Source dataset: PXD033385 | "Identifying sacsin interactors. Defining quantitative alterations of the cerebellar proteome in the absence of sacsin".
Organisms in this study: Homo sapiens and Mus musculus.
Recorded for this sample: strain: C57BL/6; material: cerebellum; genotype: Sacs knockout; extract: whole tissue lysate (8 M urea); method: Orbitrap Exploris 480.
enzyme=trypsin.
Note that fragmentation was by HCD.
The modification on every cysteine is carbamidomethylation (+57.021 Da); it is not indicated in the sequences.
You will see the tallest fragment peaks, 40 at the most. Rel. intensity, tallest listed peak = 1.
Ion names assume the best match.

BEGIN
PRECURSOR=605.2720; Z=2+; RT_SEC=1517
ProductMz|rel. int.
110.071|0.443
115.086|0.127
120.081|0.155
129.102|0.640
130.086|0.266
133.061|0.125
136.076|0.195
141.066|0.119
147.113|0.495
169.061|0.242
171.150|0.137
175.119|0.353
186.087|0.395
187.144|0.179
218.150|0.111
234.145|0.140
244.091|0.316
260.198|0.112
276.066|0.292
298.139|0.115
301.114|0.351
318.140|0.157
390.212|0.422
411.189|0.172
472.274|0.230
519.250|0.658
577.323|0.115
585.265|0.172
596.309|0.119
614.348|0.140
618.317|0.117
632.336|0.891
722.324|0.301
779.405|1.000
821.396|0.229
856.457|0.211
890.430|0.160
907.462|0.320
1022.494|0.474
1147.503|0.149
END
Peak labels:
110.07 H immonium
129.10 y1-H2O+
130.09 y1-NH3+
136.08 Y immonium
147.11 y1+
234.15 y2+
276.07 b2+
585.27 y5+
722.32 y6+
821.40 y7+
ID: DCIVHGYMSK
Estimated confidence: 0.99
Mods: only the fixed ones | Chemical formula: C51H80N14O16S2 | Calculated monoisotopic mass: 1208.5318 Da | Precursor error: -2.0 ppm | Bonds covered: 6 of 9 | Observed mass: 1208.529 Da | Order not shown by the fragments: D1-C2, G6-M8